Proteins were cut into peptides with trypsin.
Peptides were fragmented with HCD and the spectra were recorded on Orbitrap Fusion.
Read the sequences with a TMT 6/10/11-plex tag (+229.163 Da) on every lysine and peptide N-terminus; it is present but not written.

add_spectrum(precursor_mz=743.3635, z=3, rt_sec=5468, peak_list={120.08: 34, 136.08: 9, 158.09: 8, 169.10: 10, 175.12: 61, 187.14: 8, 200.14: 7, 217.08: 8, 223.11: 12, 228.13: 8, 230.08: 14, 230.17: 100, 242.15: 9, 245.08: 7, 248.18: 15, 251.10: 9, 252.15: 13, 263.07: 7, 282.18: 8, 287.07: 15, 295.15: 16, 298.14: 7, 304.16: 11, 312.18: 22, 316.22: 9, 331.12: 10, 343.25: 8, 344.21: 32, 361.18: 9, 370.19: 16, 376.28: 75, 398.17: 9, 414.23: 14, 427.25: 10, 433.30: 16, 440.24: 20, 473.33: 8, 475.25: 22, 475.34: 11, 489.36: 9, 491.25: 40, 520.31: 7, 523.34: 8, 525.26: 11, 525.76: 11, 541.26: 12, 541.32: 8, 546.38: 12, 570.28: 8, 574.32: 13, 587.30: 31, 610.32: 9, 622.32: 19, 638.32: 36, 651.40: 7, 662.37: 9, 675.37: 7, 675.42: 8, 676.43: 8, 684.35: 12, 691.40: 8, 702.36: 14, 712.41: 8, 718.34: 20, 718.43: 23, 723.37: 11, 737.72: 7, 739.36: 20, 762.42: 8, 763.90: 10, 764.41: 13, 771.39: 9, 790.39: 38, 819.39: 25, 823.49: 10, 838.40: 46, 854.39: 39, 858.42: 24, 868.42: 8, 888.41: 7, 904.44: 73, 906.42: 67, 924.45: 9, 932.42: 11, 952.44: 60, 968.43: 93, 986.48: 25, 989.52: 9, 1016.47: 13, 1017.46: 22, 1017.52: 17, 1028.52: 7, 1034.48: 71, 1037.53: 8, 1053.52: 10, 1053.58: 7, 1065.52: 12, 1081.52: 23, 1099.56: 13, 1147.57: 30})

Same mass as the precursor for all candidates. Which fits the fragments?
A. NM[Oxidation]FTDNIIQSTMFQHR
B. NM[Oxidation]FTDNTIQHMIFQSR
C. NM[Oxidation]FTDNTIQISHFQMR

The answer is A. Totals of matched b and y ions: 16 for A, 7 for B and 8 for C.

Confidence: confident, 99%
Ions assigned:
  175.12 y1
  312.18 y2
  440.24 y3
  587.30 y4
  718.34 y5
  819.39 y6
  906.42 y7
  1034.48 y8
  1147.57 y9
  344.21 b1
  491.25 b2
  638.32 b3
  739.36 b4
  854.39 b5
  968.43 b6
  1081.52 b7
  158.09 y1-NH3
  295.15 y2-NH3
  570.28 y4-NH3
  888.41 y7-H2O
  1016.47 y8-H2O
  1017.46 y8-NH3
  622.32 y10-NH3^2
  427.25 b2-CH4SO
  574.32 b3-CH4SO
  675.37 b4-CH4SO
  790.39 b5-CH4SO
  904.44 b6-CH4SO
  1017.52 b7-CH4SO
  316.22 a1
  610.32 a3
  1053.52 a7
  200.14 int NI-CO
  217.08 int TD
  228.13 int NI
  230.08 int DN
  242.15 int IQ
  331.12 int TDN
  120.08 immonium F
  230.17 tag ion